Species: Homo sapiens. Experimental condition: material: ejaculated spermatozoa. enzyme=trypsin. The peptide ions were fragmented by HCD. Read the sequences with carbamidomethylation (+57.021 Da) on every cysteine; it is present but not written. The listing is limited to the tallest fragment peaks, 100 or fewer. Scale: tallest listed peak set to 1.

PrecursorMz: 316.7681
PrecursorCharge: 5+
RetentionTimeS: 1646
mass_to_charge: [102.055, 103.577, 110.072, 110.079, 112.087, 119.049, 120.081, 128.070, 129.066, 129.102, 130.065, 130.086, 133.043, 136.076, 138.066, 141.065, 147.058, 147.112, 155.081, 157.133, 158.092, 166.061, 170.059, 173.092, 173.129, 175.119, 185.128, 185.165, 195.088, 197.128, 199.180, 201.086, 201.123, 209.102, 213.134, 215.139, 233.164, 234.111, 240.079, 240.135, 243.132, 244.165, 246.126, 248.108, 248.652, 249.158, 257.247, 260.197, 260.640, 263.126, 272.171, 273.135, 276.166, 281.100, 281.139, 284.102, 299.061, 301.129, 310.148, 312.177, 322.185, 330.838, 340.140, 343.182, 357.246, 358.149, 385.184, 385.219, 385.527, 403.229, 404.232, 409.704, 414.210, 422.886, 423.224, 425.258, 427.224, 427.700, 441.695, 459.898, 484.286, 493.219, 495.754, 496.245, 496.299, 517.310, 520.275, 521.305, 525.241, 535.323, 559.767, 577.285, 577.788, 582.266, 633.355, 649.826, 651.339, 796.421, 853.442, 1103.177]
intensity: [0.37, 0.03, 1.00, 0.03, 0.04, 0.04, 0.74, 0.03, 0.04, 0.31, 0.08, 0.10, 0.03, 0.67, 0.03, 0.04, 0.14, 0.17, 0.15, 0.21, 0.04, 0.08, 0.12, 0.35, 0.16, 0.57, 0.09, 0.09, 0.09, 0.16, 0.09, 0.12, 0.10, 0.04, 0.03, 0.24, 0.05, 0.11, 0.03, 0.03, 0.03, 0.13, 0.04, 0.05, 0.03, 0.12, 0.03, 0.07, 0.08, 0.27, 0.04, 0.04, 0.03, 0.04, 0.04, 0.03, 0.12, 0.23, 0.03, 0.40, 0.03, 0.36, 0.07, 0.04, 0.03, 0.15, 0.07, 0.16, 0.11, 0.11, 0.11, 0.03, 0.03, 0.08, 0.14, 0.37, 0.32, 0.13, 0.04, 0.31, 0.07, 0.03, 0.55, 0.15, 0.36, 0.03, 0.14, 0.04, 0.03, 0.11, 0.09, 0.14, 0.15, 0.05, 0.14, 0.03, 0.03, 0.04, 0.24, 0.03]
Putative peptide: LAELYHGYHAIHR, probability 99%
PTMs: none | Chemical formula: C73H106N22O18 | Share of listed intensity explained: 55% | Neutral mass: 1578.804 Da
Assignments:
175.119 → y1
312.177 → y2
425.258 → y3
213.134 → y3++
496.299 → y4
248.652 → y4++
633.355 → y5
796.421 → y6
853.442 → y7
427.224 → y7++
495.754 → y8++
330.838 → y8+++
577.285 → y9++
422.886 → y10+++
185.128 → b2
158.092 → y1-NH3
157.133 → a2
173.092 → internal-AE-CO
195.088 → internal-HG
201.086 → internal-AE
209.102 → internal-HA
215.139 → internal-EL-CO
243.132 → internal-EL
273.135 → internal-YH-CO
301.129 → internal-YH
322.185 → internal-HAI
358.149 → internal-YHG
414.210 → internal-LYH
102.055 → imm(E)
110.072 → imm(H)
112.087 → imm(R-NH3)
136.076 → imm(Y)
577.788 → y9++ iso1